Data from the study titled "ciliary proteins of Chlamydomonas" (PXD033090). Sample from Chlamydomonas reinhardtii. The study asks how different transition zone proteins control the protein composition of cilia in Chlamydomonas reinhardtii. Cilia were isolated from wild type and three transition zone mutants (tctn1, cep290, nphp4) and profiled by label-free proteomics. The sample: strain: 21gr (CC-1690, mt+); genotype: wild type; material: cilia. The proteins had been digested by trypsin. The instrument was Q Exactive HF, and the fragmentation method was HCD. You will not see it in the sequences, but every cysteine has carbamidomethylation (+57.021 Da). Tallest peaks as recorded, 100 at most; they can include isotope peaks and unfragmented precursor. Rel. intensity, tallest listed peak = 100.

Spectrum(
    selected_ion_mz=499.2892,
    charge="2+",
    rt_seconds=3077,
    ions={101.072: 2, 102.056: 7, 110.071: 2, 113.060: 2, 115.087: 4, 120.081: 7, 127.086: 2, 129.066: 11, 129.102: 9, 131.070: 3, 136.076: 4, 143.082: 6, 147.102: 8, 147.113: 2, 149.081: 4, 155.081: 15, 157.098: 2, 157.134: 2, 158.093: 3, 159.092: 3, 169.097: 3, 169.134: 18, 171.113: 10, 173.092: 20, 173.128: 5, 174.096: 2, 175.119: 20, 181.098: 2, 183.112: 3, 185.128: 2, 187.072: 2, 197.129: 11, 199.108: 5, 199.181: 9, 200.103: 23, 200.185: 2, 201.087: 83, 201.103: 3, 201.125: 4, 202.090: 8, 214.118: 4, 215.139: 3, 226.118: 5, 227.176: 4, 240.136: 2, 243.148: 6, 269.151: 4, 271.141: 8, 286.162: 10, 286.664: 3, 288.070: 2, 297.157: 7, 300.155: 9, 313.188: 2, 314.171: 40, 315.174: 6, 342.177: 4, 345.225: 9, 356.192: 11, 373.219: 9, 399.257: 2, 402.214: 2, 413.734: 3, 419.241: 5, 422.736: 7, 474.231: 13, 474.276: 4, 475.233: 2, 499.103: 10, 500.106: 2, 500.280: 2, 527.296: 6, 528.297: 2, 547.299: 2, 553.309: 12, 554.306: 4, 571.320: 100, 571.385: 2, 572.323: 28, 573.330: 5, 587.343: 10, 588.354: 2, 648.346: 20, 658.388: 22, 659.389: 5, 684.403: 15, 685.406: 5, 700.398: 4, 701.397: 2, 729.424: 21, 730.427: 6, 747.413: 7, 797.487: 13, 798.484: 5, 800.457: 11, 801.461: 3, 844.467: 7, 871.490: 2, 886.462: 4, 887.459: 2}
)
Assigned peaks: y1 175.119; y3 373.219; y5 571.320; y5^2 286.162; y6 684.403; y7 797.487; b2 201.087; b3 314.171; y1-17 158.093; y3-17 356.192; y5-18 553.309; a2 173.092; int. PT-28 171.113; int. PT-18 181.098; int. PT 199.108; int. LL-28 199.181; int. LL 227.176; int. TPT 300.155; E immonium 102.056; a2+i 174.096; int. LL-28+i 200.185; b2+i 202.090; y5^2+i 286.664; b3+i 315.174; y5+i 572.323; y5+2i 573.330; y6+i 685.406; y7+i 798.484
Possible sequences:
  AELLPTPTR	99%
Modified residues: none
Calculated mass: 996.5604 Da
Protein: Uncharacterized protein (CHLRE_09g392282v5, A0A2K3DE97)
Neutral mass: 996.564 Da
Residues whose order the peaks leave open: A1-E2, P5-T6, P7-T8